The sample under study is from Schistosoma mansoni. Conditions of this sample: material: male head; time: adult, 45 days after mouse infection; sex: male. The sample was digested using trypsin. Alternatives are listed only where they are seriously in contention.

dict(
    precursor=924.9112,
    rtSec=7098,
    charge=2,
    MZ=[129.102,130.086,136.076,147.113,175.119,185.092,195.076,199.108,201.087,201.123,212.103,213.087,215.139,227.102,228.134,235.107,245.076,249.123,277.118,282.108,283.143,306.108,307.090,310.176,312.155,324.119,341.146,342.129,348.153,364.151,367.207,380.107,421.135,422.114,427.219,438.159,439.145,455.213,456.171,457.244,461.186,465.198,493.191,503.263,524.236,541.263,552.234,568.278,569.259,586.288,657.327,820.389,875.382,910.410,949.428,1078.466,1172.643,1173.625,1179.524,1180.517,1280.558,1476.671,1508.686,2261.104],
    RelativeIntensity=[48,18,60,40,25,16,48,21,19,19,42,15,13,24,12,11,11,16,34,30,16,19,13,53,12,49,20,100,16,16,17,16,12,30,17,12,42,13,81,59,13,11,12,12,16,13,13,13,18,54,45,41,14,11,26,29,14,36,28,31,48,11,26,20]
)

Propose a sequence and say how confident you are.
NPEDITTEEYAEFYK (99%)

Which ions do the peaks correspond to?
  147.11 y(1)
  310.18 y(2)
  457.24 y(3)
  586.29 y(4)
  657.33 y(5)
  820.39 y(6)
  949.43 y(7)
  1078.47 y(8)
  1179.52 y(9)
  1280.56 y(10)
  1508.69 y(12)
  212.10 b(2)
  341.15 b(3)
  456.17 b(4)
  569.26 b(5)
  129.10 y(1)-H2O
  130.09 y(1)-NH3
  568.28 y(4)-H2O
  195.08 b(2)-NH3
  324.12 b(3)-NH3
  438.16 b(4)-H2O
  439.15 b(4)-NH3
  552.23 b(5)-NH3
  541.26 a(5)
  199.11 internal-PE-CO
  201.09 internal-AE
  215.14 internal-IT
  227.10 internal-PE
  235.11 internal-YA
  245.08 internal-ED
  249.12 internal-EF-CO
  277.12 internal-EF
  342.13 internal-PED
  348.15 internal-AEF
  364.15 internal-EYA
  455.21 internal-PEDI
  461.19 internal-TTEE
  493.19 internal-EEYA
  136.08 immonium Y
  1180.52 y(9) isotope

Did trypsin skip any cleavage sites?
No.

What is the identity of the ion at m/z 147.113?
m/z 147.113 = y(1); the last residue (K), charge 1+.

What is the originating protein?
Putative heat shock protein (A0A3Q0KHG3), residues 286 to 300 (not unique: other genes encoding it, 1).

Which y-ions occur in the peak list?
y1, y2, y3, y4, y5, y6, y7, y8, y9, y10 and y12.